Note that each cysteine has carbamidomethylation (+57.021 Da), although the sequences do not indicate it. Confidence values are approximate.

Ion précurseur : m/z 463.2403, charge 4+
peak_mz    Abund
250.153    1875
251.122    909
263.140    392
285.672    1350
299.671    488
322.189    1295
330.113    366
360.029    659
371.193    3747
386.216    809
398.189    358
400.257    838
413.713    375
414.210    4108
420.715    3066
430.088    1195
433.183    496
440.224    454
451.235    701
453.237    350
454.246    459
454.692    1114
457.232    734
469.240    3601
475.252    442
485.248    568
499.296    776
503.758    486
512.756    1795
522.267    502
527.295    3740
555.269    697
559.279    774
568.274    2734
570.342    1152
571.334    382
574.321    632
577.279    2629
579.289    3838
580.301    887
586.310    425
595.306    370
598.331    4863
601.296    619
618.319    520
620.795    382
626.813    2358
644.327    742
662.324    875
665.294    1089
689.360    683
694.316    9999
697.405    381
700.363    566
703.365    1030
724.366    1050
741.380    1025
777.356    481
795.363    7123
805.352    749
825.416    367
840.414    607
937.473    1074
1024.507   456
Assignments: b6^2+ 299.671 | int GELA 371.193 | a4 386.216 | b4 414.210 | y7^2+ 420.715 | y8^2+ 469.240 | y4 475.252 | a5 499.296 | y9-H2O^2+ 503.758 | y9^2+ 512.756 | b5 527.295 | y10-H2O^2+ 568.274 | y5 574.321 | y10^2+ 577.279 | b6 598.331 | y11^2+ 626.813 | y12^2+ 662.324 | b7 697.405 | y6 703.365 | y7 840.414 | y8 937.473 | y9 1024.507
Leading candidate: ARGELAVESPHEVEQAK
How sure: 99%
Runners-up: none
Molecular formula: C78H128N24O28 | Calculated monoisotopic mass: 1848.9330 Da | Backbone bonds with an ion: 10 of 16 | Source protein: FtsH ternary system domain-containing protein (MXAN_2899, Q1D8B3) | Protein positions: 91-107 | Protein's organism: Myxococcus xanthus | Stretches of unproven order: A1-E4, E14-K17
Probable co-eluting peptide: MTDGAEFR, 2+, precursor 463.71. Ions: y2 322.189 | y4 522.267 | y5 579.289 | y6 694.316 | y7 795.363

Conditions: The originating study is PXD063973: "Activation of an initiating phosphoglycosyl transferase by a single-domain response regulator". Material from Myxococcus xanthus DK 1622 was analysed. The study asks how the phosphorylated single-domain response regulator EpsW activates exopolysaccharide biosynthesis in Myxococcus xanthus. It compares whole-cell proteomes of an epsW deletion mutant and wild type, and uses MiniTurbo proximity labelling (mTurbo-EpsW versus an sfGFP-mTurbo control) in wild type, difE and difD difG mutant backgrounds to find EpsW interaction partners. Sample conditions: strain: DK1622 background; material: cells. The peptides result from digestion with trypsin. Instrument: Orbitrap Exploris 480; fragmentation: HCD.